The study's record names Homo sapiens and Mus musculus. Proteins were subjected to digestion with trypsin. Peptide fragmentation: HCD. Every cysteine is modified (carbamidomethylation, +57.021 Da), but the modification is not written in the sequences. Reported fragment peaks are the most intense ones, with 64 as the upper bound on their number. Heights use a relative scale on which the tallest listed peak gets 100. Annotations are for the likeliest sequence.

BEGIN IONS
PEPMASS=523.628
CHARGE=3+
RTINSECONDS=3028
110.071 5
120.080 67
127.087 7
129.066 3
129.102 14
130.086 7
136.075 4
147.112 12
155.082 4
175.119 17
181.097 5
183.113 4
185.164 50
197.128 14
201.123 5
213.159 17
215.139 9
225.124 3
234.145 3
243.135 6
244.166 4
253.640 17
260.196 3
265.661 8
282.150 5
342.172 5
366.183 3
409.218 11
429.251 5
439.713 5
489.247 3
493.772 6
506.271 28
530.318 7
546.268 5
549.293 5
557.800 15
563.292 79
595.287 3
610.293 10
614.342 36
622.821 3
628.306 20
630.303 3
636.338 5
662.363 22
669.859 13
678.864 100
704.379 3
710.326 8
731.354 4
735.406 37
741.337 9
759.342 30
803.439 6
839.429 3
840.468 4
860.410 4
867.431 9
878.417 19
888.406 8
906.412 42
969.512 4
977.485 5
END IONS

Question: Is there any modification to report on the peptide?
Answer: No.

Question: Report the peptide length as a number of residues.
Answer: Peptide length = 13 residues.

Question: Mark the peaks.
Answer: [(678.864, "y11(2+)"), (185.164, "a2"), (735.406, "y12(2+)"), (614.342, "y10(2+)"), (662.363, "b11(2+)"), (175.119, "y1"), (213.159, "b2"), (557.800, "y9(2+)"), (669.859, "y11-18(2+)"), (215.139, "internal LE-28"), (265.661, "y4(2+)"), (530.318, "y4"), (243.135, "internal LE"), (493.772, "y8(2+)"), (429.251, "y7(2+)"), (549.293, "y9-17(2+)"), (840.468, "y7-17"), (969.512, "y8-17"), (225.124, "internal LE-18")]

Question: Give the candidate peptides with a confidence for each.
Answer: VLELQEVIDRQAR
Conf.: 0.99
Alternatives: none in contention

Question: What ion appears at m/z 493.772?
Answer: Ion: y8(2+). m/z: 493.772. Corresponds to the last 8 residues (EVIDRQAR), charge 2+.